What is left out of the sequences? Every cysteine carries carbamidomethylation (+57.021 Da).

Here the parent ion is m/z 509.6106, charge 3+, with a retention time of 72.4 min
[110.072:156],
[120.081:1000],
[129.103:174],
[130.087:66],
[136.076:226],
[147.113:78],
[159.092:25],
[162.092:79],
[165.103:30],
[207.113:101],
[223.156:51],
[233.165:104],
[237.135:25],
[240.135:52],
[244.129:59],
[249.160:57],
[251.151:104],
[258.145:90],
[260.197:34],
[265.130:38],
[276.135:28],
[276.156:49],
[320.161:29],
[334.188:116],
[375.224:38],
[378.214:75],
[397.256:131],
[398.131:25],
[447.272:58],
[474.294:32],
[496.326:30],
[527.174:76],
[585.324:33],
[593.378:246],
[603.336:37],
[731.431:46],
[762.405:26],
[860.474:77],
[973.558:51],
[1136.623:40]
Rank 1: FSGVYLEKEVVEK (secure)
Chemical formula: C71H111N15O22
Precursor mass error: +4.7 ppm
Explained intensity: 59%
Protein match: Indolethylamine N-methyltransferase (Inmt, P40936)
Organism: Mus musculus
Neutral mass: 1525.810 Da
Stretches of unproven order: F1-V4
Ion assignments:
m/z 147.113: y1
m/z 276.156: y2
m/z 375.224: y3
m/z 474.294: y4
m/z 603.336: y5
m/z 731.431: y6
m/z 860.474: y7
m/z 973.558: y8
m/z 1136.623: y9
m/z 129.103: y1-H2O
m/z 130.087: y1-NH3
m/z 258.145: y2-H2O
m/z 585.324: y5-H2O
m/z 207.113: a2
m/z 244.129: SGV internal
m/z 320.161: GVY internal
m/z 120.081: immonium F
m/z 136.076: immonium Y

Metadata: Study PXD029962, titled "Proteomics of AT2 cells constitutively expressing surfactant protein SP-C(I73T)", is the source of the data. The sample comes from Mus musculus. Sample conditions: strain: C57BL/6J; material: isolated lung alveolar type 2 cells; genotype: Sftpc I73T knock-in (I73T/CreERT). The sample was digested using trypsin. The fragmentation method was HCD, and the measurements were made on Q Exactive HF.